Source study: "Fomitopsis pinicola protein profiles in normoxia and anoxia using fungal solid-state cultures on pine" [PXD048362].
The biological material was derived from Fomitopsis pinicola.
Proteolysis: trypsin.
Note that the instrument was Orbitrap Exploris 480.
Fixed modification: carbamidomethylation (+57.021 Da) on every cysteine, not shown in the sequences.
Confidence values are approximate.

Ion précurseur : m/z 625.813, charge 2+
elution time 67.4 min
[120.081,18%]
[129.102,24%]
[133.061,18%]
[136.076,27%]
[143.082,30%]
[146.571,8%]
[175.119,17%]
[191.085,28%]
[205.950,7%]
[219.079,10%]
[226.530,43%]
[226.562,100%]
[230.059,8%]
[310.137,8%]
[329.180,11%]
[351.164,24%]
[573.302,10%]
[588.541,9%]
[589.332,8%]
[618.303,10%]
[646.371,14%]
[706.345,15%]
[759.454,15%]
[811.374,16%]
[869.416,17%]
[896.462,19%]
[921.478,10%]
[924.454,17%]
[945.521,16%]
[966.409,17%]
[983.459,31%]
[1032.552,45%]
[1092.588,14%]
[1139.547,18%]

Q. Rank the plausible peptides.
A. SMSGELNPFLR
Estimated probability: 0.99

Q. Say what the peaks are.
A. 175.12 [y1+], 646.37 [y5+], 759.45 [y6+], 945.52 [y8+], 1032.55 [y9+], 219.08 [b2+], 191.09 [a2+], 120.08 [imm(F)]

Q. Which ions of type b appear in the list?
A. b2.

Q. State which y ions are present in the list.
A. y1, y5, y6, y8 and y9.

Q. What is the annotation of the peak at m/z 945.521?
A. m/z 945.521 is assigned as y8+, that is, the last 8 residues (GELNPFLR), charge 1+.

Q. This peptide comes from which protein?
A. Tricalbin (DAEQUDRAFT_814184, A0A165MEI3, Daedalea quercina), residues 603 to 613; number of other genes with the same peptide: 1.